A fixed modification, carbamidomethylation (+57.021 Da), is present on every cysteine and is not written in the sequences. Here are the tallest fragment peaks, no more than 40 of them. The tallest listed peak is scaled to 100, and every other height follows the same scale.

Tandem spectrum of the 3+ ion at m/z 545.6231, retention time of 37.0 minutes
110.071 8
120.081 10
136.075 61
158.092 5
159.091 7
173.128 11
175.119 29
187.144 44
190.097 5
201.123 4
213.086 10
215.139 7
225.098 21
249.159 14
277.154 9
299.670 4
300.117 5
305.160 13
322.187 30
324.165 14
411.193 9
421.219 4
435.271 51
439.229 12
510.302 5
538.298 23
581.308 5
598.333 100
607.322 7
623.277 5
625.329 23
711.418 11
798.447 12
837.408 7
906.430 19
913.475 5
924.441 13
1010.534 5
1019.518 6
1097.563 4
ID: TISHVSPDSLYLFR (0.99)
PTMs: none; Molecular formula: C75H115N19O22; Matched intensity: 96%; Backbone bonds with an ion: 11 of 13; Observed mass: 1633.847 Da
Peak labels:
| m/z | ion |
|---|---|
| 175.119 | y1 |
| 322.187 | y2 |
| 435.271 | y3 |
| 598.333 | y4 |
| 299.670 | y4^2+ |
| 711.418 | y5 |
| 798.447 | y6 |
| 913.475 | y7 |
| 1010.534 | y8 |
| 1097.563 | y9 |
| 215.139 | b2 |
| 439.229 | b4 |
| 538.298 | b5 |
| 625.329 | b6 |
| 837.408 | b8 |
| 924.441 | b9 |
| 158.092 | y1-NH3 |
| 305.160 | y2-NH3 |
| 581.308 | y4-NH3 |
| 421.219 | b4-H2O |
| 607.322 | b6-H2O |
| 906.430 | b9-H2O |
| 1019.518 | b10-H2O |
| 187.144 | a2 |
| 510.302 | a5 |
| 173.128 | internal IS-CO |
| 201.123 | internal IS |
| 213.086 | internal PD |
| 225.098 | internal SH |
| 249.159 | internal LY-CO |
| 277.154 | internal LY |
| 300.117 | internal SPD |
| 324.165 | internal SHV |
| 110.071 | immonium H |
| 120.081 | immonium F |
| 136.075 | immonium Y |

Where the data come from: Source organism: Homo sapiens. Conditions of this sample: material: urine; clinical group: healthy; extract: protein fraction (ultrafiltration retentate, digested); fraction: fraction 6; method: LC-MS/MS, Q Exactive. The method of fragmentation was HCD.